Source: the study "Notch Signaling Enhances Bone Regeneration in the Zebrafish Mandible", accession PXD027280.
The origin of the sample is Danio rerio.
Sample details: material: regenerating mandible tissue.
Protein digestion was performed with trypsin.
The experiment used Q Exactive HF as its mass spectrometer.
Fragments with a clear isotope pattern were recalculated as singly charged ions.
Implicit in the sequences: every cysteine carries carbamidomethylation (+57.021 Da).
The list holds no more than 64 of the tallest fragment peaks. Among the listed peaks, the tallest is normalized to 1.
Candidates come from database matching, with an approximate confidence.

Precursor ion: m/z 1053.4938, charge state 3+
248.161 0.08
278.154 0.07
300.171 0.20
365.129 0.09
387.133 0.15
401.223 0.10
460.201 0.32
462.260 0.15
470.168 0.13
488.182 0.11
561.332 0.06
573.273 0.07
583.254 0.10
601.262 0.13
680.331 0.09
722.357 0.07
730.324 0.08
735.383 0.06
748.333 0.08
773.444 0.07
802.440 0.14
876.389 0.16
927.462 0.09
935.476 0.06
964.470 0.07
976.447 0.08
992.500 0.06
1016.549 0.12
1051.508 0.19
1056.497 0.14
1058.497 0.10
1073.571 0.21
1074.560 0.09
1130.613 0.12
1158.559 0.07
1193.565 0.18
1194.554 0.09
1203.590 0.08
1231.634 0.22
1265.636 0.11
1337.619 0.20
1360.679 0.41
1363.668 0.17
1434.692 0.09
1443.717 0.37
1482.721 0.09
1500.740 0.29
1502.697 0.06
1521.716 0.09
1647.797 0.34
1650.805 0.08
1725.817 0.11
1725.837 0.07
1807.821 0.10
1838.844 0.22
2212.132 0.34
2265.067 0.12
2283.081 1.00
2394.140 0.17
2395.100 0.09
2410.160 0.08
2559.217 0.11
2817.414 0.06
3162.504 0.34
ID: CPETLFQPSFIGMESAGIHETTYNGIMK
How sure: 0.55
Next best: CPETLFQPSFIGMESAGIHETAYNSIMK (prob. 0.40)
Precursor neutral mass: 3157.460 Da
Marked peaks for the first candidate: 278.154 (y2); 387.133 (b3); 470.168 (b4-H2O); 488.182 (b4); 573.273 (a5); 583.254 (b5-H2O); 601.262 (b5); 730.324 (b6-H2O); 748.333 (b6); 876.389 (b7); 927.462 (y8); 1056.497 (y9); 1193.565 (y10); 1363.668 (y12); 1434.692 (y13); 1838.844 (y17); 2265.067 (y21-H2O); 2283.081 (y21)